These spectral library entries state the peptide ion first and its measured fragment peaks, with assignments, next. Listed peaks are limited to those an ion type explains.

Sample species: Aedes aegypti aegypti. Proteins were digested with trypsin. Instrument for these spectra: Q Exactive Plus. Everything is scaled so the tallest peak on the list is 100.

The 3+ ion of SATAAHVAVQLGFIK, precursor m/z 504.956
	131.0815(100) a2
	130.0862(45) y1-NH3
	159.0763(41) b2
	110.0716(32) imm H
	242.1494(32) int. QL
	875.5331(30) y8
	147.1125(20) y1
	120.0809(20) imm F
	974.6000(19) y9
	381.1873(18) int. TAAH
	464.2866(16) y4
	677.8928(16) y13++
	260.1967(14) y2
	577.3690(14) y5
	143.1178(14) int. VA-CO
	705.4285(13) y6
	556.3336(12) y10++
	804.4971(12) y7
	129.1023(11) y1-H2O
	209.1031(10) int. AH
	521.2454(8) b6-H2O
	280.1404(8) int. AAH
	101.0713(8) imm Q
	688.3985(7) y6-NH3
	173.0919(7) int. AT
	171.1129(7) int. VA
	237.1345(7) int. HV
	709.3630(6) b8
	346.1805(6) b8-H2O++
	145.0970(5) int. AT-CO
	308.1711(5) int. AHV
	591.8553(5) y11++
	318.1811(5) int. LGF
	691.3533(4) b8-H2O
	209.1396(4) int. HV-CO
How sure: 99%

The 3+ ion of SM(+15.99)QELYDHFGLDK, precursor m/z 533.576
	120.0809(100) imm F
	136.0756(99) imm Y
	110.0716(83) imm H
	129.1023(50) y1-H2O
	147.1127(31) y1
	130.0863(23) y1-NH3
	171.0763(23) b2-CH4SO
	674.3176(18) y11-NH3++
	262.1394(16) y2
	579.3130(16) y5
	432.2445(13) y4
	716.3766(12) y6
	831.4000(11) y7
	235.0747(11) b2
	244.1288(11) y2-H2O
	994.4594(10) y8
	497.7331(10) y8++
	101.0713(9) imm Q
	673.8188(9) y11-H2O++
	1107.5480(8) y9
	102.0552(8) imm E
	258.1088(7) int. QE
How sure: 99%

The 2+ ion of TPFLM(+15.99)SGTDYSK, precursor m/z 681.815
	120.0809(100) imm F
	129.1022(84) y1-H2O
	136.0756(74) imm Y
	631.2923(61) y11++
	171.1126(60) a2
	840.3719(60) y8-CH4SO
	757.3341(58) y7
	904.3672(58) y8
	147.1124(50) y1
	346.1750(49) b3
	199.1074(45) b2
	1017.4496(43) y9
	234.1442(42) y2
	245.1280(37) int. PF
	953.4523(36) y9-CH4SO
	397.2079(35) y3
	217.1328(29) int. PF-CO
	233.1641(28) int. FL-CO
	130.0862(27) y1-NH3
	1164.5280(27) y10
	251.1004(24) int. YS
	1100.5267(23) y10-CH4SO
	670.3016(20) y6
	966.4200(18) b9
	459.2578(16) b4
	328.1638(15) b3-H2O
	588.2875(13) b5-H2O
	358.2113(13) int. PFL
	261.1591(13) int. FL
	279.0972(12) int. DY
	233.0918(9) int. YS-H2O
	599.7943(9) y11-CH4SO++ isotope
	505.2431(9) int. PFLM(+15.99)
	672.8078(9) parent-H2O++
	599.2927(9) y11-CH4SO++
	431.2654(9) a4
How sure: 99%

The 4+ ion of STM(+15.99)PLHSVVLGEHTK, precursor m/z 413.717
	110.0715(100) imm H
	571.2828(85) y5
	116.0707(67) y2-NH3++
	684.3663(62) y6
	185.1648(48) int. VL-CO
	129.1022(37) y1-H2O
	161.0919(37) a2
	783.4307(30) y7
	189.0873(24) b2
	385.2174(24) y3
	147.1125(19) y1
	159.1128(17) int. SV-CO
	633.3707(17) int. PLHSVV
	248.1604(16) y2
	213.1599(16) int. VL
	666.3561(16) y6-H2O
	553.2740(15) y5-H2O
	553.8062(14) y10++
	324.1288(14) int. GEH
	367.2097(13) y3-H2O
	435.2358(12) int. PLHS
	425.1768(11) int. GEHT
	102.0554(11) imm E
	130.0863(10) y1-NH3
	187.1076(10) int. SV
	342.6863(10) y6++
	534.3011(10) int. PLHSV
	348.2022(10) int. PLH
	969.5361(9) y9
	514.2613(8) y4
	496.2487(8) y4-H2O
	544.7939(8) y10-H2O++
	318.1115(8) b3-H2O
	225.0983(8) int. HS
	193.1130(7) y3++
	249.1234(7) y4-NH3++
	437.2126(7) int. LGEH
How sure: 99%

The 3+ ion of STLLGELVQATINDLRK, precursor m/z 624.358
	284.1599(100) b3-H2O
	300.1544(83) int. LGE
	1058.5925(81) y9
	930.5321(72) y8
	859.4968(50) y7
	728.9074(48) y13++
	189.0866(42) b2
	416.2973(35) y3
	161.0917(32) a2
	302.1703(29) b3
	171.0760(29) b2-H2O
	645.3664(27) y5
	199.1800(27) int. LL-CO
	1157.6614(26) y10
	785.4491(26) y14++
	187.0709(22) int. GE
	758.4496(22) y6
	413.2384(21) int. LLGE
	299.1707(20) int. VQA
	1041.5697(19) y9-NH3
	399.2226(19) int. GELV
	228.1337(15) int. VQ
	213.1592(15) int. LV
	521.2900(14) y9-NH3++
	227.1748(14) int. LL
	412.2541(14) int. LVQA
	635.8759(13) y11++
	529.8000(13) y9++
	185.1644(12) int. LV-CO
	842.4882(11) y15++ isotope
	187.1437(11) int. TL-CO
	215.1387(10) int. TL
	171.1123(9) int. LG
	243.1333(9) int. EL
	1040.5803(9) y9-H2O
	841.9910(8) y15++
	520.7952(8) y9-H2O++
	385.2438(8) int. TLLG
	913.5062(7) y8-NH3
	531.3234(7) y4
	101.0712(7) imm Q
	341.2178(6) int. LVQ
	303.2132(6) y2
How sure: 99%